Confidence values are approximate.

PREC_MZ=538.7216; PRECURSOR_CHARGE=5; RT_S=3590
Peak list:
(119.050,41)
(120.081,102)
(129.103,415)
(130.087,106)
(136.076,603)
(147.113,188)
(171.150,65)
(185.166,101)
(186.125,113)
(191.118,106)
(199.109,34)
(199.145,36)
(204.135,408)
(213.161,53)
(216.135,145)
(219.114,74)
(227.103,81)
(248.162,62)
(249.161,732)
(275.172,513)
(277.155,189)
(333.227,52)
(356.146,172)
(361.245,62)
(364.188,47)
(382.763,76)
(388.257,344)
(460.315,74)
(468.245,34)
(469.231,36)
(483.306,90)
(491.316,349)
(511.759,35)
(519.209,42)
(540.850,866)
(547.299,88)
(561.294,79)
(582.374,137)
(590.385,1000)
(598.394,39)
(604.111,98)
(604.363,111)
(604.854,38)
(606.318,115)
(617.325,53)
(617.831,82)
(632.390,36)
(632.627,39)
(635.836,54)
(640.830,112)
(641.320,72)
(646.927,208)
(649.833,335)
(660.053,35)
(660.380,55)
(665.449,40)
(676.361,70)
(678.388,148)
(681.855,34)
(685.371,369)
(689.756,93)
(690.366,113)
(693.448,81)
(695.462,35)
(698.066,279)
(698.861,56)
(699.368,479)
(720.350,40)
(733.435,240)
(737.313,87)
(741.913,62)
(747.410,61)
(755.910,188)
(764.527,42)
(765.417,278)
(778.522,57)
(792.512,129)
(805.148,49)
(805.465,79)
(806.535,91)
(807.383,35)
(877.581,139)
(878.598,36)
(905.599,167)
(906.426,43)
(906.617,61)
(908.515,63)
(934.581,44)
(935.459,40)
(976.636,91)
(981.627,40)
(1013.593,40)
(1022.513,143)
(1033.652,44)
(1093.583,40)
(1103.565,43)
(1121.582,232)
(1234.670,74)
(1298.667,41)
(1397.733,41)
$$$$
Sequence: YISKMFLRGDSVIVVLRNPLIAGK (near certain)
Calculated mass: 2688.5513 Da; Intensity explained: 64%; Bond coverage: 16 of 23; Species: Homo sapiens; Precursor neutral mass: 2688.572 Da; Stretches of unproven order: Y1-I2, F6-D10, L16-R17, P19-L20
Fragment assignments: 120.081 = imm F; 129.103 = y1-H2O; 130.087 = y1-NH3; 136.076 = imm Y; 147.113 = y1; 171.150 = internal VV-CO; 185.166 = internal VI-CO; 186.125 = y2-H2O; 199.145 = internal VV; 204.135 = y2; 213.161 = internal VI; 216.135 = internal SK; 249.161 = a2; 275.172 = y3; 277.155 = b2; 364.188 = b3; 388.257 = y4; 483.306 = internal VLRN; 491.316 = y9++; 540.850 = y10++; 590.385 = y11++; 598.394 = y6; 606.318 = b10++; 640.830 = b11-H2O++; 641.320 = b11-NH3++; 646.927 = y12++; 649.833 = b11++; 660.053 = b17+++; 689.756 = y19+++; 690.366 = b12-H2O++; 698.066 = b18+++; 699.368 = b12++; 733.435 = y20+++; 755.910 = b13++; 805.148 = y22+++; 981.627 = y9; 1298.667 = b11; 1397.733 = b12

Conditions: Sample: Homo sapiens. Digestion protease: trypsin. Peptide fragmentation: HCD.